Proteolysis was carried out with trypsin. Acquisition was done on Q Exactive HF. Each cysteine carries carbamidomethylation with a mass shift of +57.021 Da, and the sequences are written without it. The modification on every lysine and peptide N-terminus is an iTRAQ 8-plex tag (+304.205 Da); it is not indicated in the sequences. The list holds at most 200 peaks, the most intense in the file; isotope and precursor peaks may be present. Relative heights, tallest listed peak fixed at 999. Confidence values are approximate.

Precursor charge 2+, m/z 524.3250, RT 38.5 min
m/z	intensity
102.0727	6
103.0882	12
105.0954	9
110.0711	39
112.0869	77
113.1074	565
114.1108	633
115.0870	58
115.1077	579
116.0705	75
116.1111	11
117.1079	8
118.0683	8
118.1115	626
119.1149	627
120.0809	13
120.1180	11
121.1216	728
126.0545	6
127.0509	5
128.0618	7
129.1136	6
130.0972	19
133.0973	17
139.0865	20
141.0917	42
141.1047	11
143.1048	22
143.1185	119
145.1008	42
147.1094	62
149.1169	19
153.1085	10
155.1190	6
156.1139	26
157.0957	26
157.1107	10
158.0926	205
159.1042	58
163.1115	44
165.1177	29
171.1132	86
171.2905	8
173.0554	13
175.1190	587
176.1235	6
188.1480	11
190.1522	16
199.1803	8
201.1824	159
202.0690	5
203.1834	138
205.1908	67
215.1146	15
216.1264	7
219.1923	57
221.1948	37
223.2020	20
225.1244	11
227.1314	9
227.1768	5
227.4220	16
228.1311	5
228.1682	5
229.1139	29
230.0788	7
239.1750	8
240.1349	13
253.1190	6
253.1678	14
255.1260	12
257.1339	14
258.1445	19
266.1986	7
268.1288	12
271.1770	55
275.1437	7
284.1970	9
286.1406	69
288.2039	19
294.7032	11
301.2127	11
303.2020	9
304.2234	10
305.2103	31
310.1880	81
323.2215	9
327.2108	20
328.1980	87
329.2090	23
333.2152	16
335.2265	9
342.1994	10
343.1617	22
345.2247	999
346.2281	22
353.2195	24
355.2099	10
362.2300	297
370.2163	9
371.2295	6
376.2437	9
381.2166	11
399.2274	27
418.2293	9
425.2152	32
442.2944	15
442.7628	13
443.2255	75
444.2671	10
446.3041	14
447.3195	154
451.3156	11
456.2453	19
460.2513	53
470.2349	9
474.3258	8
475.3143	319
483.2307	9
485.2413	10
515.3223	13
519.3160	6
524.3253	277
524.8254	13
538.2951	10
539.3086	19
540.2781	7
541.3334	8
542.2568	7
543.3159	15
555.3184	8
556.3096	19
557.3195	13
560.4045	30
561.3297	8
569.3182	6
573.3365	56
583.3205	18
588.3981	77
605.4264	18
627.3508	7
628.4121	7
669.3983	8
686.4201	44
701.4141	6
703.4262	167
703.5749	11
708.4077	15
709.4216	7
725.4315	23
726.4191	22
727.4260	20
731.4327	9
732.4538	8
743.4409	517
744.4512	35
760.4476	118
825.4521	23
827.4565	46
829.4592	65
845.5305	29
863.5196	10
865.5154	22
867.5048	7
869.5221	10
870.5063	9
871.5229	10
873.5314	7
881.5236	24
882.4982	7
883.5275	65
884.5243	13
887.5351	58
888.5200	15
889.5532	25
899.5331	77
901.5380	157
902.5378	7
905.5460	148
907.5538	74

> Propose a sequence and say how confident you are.
GLIDGLR, 99%

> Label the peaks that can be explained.
345.2247 y3, 121.1216 tag reporter, 114.1108 tag reporter, 119.1149 tag reporter, 118.1115 tag reporter, 175.1190 y1, 115.1077 tag reporter, 113.1074 tag reporter, 475.3143 b2, 362.2300 b1, 524.3253 precursor++, 158.0926 y1-NH3, 703.4262 b4, 447.3195 a2, 143.1185 internal GL-CO, 760.4476 b5, 328.1980 y3-NH3, 171.1132 internal GL, 112.0869 imm. R-NH3, 588.3981 b3, 443.2255 y4-NH3, 286.1406 internal IDG, 573.3365 y5, 271.1770 y2-NH3, 460.2513 y4, 686.4201 y6, 305.2103 whole tag, 560.4045 a3, 346.2281 y3 13C, 556.3096 y5-NH3, 288.2039 y2, 524.8254 precursor++ 13C, 515.3223 precursor-H2O++, 173.0554 internal DG, 120.1180 tag reporter, 116.1111 tag reporter, 342.1994 internal LID, 199.1803 internal LI-CO, 669.3983 y6-NH3, 117.1079 tag reporter, 555.3184 y5-H2O, 732.4538 a5, 873.5314 b6, 176.1235 y1 13C, 129.1136 imm. R, 227.1768 internal LI

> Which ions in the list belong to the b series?
b1, b2, b3, b4, b5 and b6.